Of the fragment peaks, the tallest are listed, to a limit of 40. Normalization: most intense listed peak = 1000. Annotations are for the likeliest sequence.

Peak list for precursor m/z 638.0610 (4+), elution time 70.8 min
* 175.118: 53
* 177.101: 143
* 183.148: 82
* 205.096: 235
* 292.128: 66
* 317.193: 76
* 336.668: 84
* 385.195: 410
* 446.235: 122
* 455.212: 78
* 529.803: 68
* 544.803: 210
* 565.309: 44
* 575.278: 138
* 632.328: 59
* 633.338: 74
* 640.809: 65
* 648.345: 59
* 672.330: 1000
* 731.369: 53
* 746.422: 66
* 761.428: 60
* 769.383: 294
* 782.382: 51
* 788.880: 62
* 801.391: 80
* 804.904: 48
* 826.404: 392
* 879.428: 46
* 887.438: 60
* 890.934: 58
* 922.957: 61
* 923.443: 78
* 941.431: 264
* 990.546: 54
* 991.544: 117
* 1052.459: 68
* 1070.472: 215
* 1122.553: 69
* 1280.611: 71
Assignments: 175.118 is y1 +R, 317.193 is y3 +AA, 446.235 is y4 +E, 575.278 is y5 +E, 672.330 is y6 +P, 336.668 is y6^2, 769.383 is y7 +P, 385.195 is y7^2, 826.404 is y8 +G, 941.431 is y9 +D, 1070.472 is y10 +E, 1280.611 is y12 +PL, 640.809 is y12^2, 887.438 is y16^2, 922.957 is y17^2 +A, 782.382 is y22^3, 801.391 is y23^3 +G, 205.096 is b2 +FG, 292.128 is b3 +S, 804.904 is b15^2, 890.934 is b17^2 +DG, 1052.459 is y10-H2O, 177.101 is a2, 455.212 is internal DPLE
Sequences that fit:
#1 FGSADNIAHLKDPLEDGPPEEAAR: high, 99%
PTMs: none
Precursor mass error: -1.8 ppm
Share of listed intensity explained: 77%
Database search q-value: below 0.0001
Source protein: Transmembrane and coiled-coil domains protein 2 (TMCC2, O75069)
Protein positions: 436-459
Organism: Homo sapiens
Residues the ladder does not order: A4-I7, H9-D12, P13-L14

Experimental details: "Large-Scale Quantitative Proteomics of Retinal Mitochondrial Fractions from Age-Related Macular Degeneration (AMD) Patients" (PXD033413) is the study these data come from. Organism: Homo sapiens. The digesting enzyme was trypsin. Spectrometer: Orbitrap Fusion Lumos.